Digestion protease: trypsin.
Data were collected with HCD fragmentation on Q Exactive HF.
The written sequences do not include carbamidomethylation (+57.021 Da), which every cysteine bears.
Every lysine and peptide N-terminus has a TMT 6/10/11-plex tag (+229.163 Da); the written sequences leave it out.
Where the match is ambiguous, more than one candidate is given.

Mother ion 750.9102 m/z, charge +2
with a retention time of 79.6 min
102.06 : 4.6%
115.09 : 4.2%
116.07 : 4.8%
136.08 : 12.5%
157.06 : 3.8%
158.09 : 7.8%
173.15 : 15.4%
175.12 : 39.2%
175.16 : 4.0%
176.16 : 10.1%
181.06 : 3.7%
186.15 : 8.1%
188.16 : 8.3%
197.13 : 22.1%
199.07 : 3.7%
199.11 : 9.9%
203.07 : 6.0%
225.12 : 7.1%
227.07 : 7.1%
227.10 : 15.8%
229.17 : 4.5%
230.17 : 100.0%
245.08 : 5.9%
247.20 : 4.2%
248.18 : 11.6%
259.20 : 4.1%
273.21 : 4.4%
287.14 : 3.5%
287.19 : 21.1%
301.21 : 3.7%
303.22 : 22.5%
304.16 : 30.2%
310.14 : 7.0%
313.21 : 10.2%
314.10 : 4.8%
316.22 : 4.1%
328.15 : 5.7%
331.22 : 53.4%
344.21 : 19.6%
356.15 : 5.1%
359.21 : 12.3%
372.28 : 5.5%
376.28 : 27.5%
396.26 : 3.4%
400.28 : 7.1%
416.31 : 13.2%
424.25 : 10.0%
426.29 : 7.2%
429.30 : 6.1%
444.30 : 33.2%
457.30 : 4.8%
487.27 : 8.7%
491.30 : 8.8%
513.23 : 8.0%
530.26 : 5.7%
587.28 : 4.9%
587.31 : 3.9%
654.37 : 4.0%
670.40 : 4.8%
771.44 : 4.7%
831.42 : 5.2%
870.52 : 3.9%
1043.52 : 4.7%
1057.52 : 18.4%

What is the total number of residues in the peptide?
A total of 11 residues.

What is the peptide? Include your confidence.
TLPETVTPEER
ID confidence: 99%

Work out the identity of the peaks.
whole tag (230.17); b1 (331.22); y1 (175.12); b2 (444.30); y2 (304.16); a1 (303.22); y9 (1057.52); a2 (416.31); y4-NH3 (513.23); y1-NH3 (158.09); b2-H2O (426.29); internal-PET-H2O (310.14); internal-PET (328.15); y4 (530.26); y7 (831.42); internal-PEE (356.15); b4 (670.40); b5 (771.44); E immonium (102.06); b6 (870.52); y2-NH3 (287.14)

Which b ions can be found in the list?
b1, b2, b4, b5 and b6.

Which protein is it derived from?
Coatomer subunit alpha (COPA1-1, R1BBF2), residues 171 to 181 (other genes whose proteins hold it: 3).

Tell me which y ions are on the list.
y1, y2, y4, y7 and y9.

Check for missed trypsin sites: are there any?
It has none.